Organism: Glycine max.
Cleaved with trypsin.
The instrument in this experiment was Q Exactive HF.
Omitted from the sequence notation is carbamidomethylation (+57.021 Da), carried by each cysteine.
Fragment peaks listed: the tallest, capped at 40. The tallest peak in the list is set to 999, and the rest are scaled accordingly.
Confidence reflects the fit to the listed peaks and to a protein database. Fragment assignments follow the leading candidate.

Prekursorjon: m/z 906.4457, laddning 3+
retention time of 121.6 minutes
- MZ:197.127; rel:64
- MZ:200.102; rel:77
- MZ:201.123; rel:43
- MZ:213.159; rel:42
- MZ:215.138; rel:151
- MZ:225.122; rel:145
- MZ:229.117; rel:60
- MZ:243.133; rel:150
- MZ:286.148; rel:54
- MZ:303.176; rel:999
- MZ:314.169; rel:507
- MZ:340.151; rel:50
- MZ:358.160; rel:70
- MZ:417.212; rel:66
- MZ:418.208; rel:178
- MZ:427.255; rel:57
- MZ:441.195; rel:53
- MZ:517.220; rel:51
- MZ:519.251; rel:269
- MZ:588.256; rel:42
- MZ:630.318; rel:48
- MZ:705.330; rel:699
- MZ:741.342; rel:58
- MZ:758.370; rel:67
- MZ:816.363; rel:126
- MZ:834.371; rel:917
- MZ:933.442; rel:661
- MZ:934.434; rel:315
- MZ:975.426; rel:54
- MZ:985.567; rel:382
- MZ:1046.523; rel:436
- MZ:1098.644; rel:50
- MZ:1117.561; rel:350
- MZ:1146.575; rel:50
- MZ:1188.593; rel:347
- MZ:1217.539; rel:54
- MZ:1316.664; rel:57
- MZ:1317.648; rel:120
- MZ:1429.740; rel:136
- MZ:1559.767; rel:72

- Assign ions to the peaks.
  [(303.176, "y2"), (418.208, "y3"), (519.251, "y4"), (705.330, "y5"), (834.371, "y6"), (933.442, "y7"), (1046.523, "y8"), (1117.561, "y9"), (1188.593, "y10"), (1316.664, "y11"), (1429.740, "y12"), (314.169, "b3"), (427.255, "b4"), (286.148, "y2-NH3"), (816.363, "y6-H2O"), (200.102, "QA internal"), (201.123, "LD-CO internal"), (213.159, "LV internal"), (215.138, "IE-CO internal"), (225.122, "IE-H2O internal"), (229.117, "LD internal"), (243.133, "IE internal"), (340.151, "ELD-H2O internal"), (358.160, "ELD internal")]

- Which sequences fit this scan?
  - AIELDTESDGKELQAALVEWTDQR, 0.99